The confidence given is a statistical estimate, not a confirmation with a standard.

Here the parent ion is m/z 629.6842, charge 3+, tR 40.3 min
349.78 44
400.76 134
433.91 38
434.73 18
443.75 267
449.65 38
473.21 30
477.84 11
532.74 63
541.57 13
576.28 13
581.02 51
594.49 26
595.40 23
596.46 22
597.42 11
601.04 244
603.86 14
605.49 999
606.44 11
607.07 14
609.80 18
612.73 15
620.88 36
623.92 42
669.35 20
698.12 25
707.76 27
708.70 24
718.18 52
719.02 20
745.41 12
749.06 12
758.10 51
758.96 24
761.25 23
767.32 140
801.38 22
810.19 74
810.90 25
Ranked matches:
#1 (tmt)-AYQDQVSPAPGAPK(tmt) (prob. 90%)
PTMs: a TMT 6/10/11-plex tag on the N-terminus and a TMT 6/10/11-plex tag on K14
Elemental formula: C79[13C]8H137N19[15N]2O25
Calculated mass: 1886.0304 Da
Mass error: +0.2 ppm
Bonds covered: 3 of 13
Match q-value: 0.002
Measured neutral mass: 1886.031 Da
Residues whose order the peaks leave open: A1-A9, G11-A12, P13-K14
Marked peaks:
ion	m/z
y2	473.21
y4	601.04
y5	698.12
b12++	707.76

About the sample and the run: This sample is of Mus musculus origin. The protease used was trypsin. These are CID spectra. Fragment tolerance: 0.5 m/z.